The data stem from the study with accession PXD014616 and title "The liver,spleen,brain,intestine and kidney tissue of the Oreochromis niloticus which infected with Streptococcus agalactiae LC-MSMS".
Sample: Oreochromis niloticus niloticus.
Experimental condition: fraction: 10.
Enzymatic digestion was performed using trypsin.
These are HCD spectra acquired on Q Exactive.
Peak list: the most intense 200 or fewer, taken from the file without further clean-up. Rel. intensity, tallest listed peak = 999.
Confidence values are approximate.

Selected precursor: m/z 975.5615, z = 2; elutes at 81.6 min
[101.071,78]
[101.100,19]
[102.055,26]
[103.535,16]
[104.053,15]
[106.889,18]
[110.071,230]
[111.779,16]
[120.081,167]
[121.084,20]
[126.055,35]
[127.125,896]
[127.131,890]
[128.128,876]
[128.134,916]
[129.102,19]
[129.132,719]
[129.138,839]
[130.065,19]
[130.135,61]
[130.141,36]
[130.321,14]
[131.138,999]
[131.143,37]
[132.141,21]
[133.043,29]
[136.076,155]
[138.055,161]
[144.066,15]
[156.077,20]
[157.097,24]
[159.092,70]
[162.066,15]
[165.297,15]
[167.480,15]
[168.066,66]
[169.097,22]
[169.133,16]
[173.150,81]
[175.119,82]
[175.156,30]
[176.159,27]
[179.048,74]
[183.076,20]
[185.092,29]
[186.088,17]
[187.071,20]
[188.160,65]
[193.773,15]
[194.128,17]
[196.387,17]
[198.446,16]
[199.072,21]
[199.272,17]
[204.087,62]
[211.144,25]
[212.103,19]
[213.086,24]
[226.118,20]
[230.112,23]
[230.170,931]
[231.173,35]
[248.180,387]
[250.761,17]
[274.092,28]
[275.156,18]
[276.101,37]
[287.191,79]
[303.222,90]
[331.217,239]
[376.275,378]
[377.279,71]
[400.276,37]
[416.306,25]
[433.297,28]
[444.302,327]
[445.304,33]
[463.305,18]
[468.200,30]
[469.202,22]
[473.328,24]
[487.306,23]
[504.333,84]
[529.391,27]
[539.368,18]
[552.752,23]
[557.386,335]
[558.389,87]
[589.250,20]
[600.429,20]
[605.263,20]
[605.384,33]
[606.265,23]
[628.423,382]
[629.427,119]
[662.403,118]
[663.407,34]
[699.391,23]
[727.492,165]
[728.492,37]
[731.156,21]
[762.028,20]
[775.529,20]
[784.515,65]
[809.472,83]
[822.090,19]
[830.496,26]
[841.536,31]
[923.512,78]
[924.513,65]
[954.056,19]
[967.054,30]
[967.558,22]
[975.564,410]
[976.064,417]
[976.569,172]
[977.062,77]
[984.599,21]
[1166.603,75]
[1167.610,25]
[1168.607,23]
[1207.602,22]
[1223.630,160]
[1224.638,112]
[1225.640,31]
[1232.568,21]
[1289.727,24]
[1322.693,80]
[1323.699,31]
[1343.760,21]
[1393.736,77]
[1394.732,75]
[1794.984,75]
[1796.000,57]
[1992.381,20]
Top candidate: [+229.1629]-TLLAVGGWNFGTQK[+229.1629], probability 99%
Error: -2.9 ppm
Bonds covered: 13 of 13
Order not shown by the fragments: none
Fragment assignments: y1 (376.28), y2 (504.33), y3 (605.38), y4 (662.40), y5 (809.47), y6 (923.51), y8 (1166.60), y9 (1223.63), y10 (1322.69), y11 (1393.74), b1 (331.22), b2 (444.30), b3 (557.39), b4 (628.42), b5 (727.49), b6 (784.52), b7 (841.54), y2-NH3 (487.31), b3-H2O (539.37), a1 (303.22), a2 (416.31), a3 (529.39), a4 (600.43), p-NH3++ (967.05), p++ (975.56), int(VG-CO) (129.10), int(VG) (157.10), int(TQ-H2O) (212.10), int(TQ) (230.11), Imm-Q (101.07), Imm-F (120.08), Imm-W (159.09), tag ion (230.17), reporter ion (127.13), reporter ion (127.13), reporter ion (128.13), reporter ion (128.13), reporter ion (129.13), reporter ion (129.14), reporter ion (130.14), reporter ion (130.14), reporter ion (131.14), reporter ion (131.14), Imm-F iso1 (121.08), reporter ion iso1 (132.14), tag ion iso1 (231.17), y1 iso1 (377.28), b2 iso1 (445.30), b3 iso1 (558.39), b4 iso1 (629.43), y4 iso1 (663.41), b5 iso1 (728.49), y6 iso1 (924.51), p-NH3++ iso1 (967.56), p++ iso1 (976.06), p++ iso2 (976.57), p++ iso3 (977.06), y8 iso1 (1167.61), y8 iso2 (1168.61), y9 iso1 (1224.64), y9 iso2 (1225.64), y10 iso1 (1323.70), y11 iso1 (1394.73)